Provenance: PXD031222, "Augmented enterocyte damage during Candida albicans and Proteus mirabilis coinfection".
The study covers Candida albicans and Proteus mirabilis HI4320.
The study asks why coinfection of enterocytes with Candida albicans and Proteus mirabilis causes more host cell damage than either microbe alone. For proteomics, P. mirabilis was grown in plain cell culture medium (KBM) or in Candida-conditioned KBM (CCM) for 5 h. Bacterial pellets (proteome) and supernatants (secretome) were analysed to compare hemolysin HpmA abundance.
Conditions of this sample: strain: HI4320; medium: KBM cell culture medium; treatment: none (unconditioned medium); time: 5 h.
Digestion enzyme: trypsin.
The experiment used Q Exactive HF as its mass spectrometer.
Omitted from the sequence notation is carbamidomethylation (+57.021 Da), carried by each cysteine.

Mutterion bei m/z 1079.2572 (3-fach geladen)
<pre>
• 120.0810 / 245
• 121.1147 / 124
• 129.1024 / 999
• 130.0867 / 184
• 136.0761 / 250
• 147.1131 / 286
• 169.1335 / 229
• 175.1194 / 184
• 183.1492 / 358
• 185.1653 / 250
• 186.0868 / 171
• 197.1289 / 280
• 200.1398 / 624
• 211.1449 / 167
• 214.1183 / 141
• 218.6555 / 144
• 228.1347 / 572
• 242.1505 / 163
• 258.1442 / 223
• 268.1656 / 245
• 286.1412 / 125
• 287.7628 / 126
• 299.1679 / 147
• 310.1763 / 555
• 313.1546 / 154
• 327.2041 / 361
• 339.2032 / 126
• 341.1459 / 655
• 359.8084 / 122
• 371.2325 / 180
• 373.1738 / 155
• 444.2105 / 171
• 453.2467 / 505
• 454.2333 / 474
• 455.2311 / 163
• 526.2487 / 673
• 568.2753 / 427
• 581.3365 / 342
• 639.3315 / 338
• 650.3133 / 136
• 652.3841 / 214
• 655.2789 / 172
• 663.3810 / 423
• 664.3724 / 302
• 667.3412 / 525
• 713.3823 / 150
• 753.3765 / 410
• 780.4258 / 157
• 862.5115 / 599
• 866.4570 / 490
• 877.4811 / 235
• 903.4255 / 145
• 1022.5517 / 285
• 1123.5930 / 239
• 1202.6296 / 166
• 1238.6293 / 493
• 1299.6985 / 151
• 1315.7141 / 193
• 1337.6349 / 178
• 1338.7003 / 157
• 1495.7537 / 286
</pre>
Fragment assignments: 129.1024 is y1-H2O; 130.0867 is y1-NH3; 136.0761 is imm. Y; 147.1131 is y1; 200.1398 is b2; 228.1347 is int(VAG); 258.1442 is int(VSA); 268.1656 is int(PVA); 286.1412 is int(AVD); 310.1763 is y2; 327.2041 is int(INV); 339.2032 is int(QPL); 341.1459 is int(PEN); 444.2105 is int(NITD); 453.2467 is int(PVAGQ); 526.2487 is y4; 639.3315 is y5; 652.3841 is b7; 667.3412 is int(PENINV); 753.3765 is y6; 862.5115 is b9; 866.4570 is y7; 1022.5517 is y9; 1123.5930 is y10; 1202.6296 is b12; 1238.6293 is y11; 1315.7141 is b13; 1495.7537 is y14
Leading candidate: AKPVAGQPLPENINVLVSAVDTGVLNITDYK
Certainty: almost certain, 99%
Mods: none
Formula: C145H239N37O46
Bond coverage: 15 of 30
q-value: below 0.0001
Source protein: Alpha-2-macroglobulin (PMI1851, B4EZT9)
Residues: 920-950
Species: Proteus mirabilis
Order taken from the database: A1-K2, P3-Q7, P8-L9, P10-N12, N14-V17, S18-V20, G23-V24, T28-D29